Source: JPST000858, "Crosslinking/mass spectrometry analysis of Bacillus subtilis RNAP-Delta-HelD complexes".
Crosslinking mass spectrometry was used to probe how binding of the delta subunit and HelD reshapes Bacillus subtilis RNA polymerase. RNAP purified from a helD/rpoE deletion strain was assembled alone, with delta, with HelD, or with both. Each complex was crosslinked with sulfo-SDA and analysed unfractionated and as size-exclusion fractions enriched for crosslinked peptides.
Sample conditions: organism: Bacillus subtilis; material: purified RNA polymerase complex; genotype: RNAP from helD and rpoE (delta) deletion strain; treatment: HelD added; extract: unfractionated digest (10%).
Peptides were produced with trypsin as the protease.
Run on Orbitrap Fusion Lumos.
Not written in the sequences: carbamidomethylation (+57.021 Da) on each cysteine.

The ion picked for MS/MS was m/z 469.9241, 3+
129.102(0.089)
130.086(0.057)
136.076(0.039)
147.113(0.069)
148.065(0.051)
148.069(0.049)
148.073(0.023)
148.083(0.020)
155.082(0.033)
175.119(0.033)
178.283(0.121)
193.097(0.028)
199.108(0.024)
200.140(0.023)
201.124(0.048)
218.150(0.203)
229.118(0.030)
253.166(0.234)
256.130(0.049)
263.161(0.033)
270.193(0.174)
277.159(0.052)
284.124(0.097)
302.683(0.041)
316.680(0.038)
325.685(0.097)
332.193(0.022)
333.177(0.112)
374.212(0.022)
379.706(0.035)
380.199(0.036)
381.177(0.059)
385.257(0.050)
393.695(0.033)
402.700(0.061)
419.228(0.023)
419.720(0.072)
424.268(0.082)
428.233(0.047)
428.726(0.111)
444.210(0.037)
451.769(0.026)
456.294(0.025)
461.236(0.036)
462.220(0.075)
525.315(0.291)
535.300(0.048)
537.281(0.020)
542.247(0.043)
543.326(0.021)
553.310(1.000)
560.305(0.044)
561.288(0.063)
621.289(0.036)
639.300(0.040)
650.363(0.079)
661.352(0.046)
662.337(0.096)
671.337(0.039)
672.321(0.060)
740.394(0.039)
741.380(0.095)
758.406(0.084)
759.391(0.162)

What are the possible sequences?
{"LRPGEPPTVENAK": 0.99}

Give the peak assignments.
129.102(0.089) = y1-H2O
130.086(0.057) = y1-NH3
136.076(0.039) = unassigned
147.113(0.069) = y1
148.065(0.051) = unassigned
148.069(0.049) = unassigned
148.073(0.023) = unassigned
148.083(0.020) = unassigned
155.082(0.033) = internal PG
175.119(0.033) = b3-H2O++
178.283(0.121) = unassigned
193.097(0.028) = unassigned
199.108(0.024) = internal PT
200.140(0.023) = y2-H2O
201.124(0.048) = y2-NH3
218.150(0.203) = y2
229.118(0.030) = internal VE
253.166(0.234) = b2-NH3
256.130(0.049) = unassigned
263.161(0.033) = unassigned
270.193(0.174) = b2
277.159(0.052) = b5++
284.124(0.097) = internal PGE
302.683(0.041) = unassigned
316.680(0.038) = b6-H2O++
325.685(0.097) = b6++
332.193(0.022) = y3
333.177(0.112) = unassigned
374.212(0.022) = b7++
379.706(0.035) = y7++
380.199(0.036) = y11+++
381.177(0.059) = internal PGEP
385.257(0.050) = unassigned
393.695(0.033) = unassigned
402.700(0.061) = unassigned
419.228(0.023) = y8-H2O++
419.720(0.072) = y8-NH3++
424.268(0.082) = b4
428.233(0.047) = y8++
428.726(0.111) = unassigned
444.210(0.037) = y4-NH3
451.769(0.026) = unassigned
456.294(0.025) = unassigned
461.236(0.036) = y4
462.220(0.075) = unassigned
525.315(0.291) = a5
535.300(0.048) = b5-H2O
537.281(0.020) = unassigned
542.247(0.043) = unassigned
543.326(0.021) = unassigned
553.310(1.000) = b5
560.305(0.044) = y5
561.288(0.063) = unassigned
621.289(0.036) = unassigned
639.300(0.040) = unassigned
650.363(0.079) = b6
661.352(0.046) = y6
662.337(0.096) = unassigned
671.337(0.039) = unassigned
672.321(0.060) = unassigned
740.394(0.039) = y7-H2O
741.380(0.095) = y7-NH3
758.406(0.084) = y7
759.391(0.162) = unassigned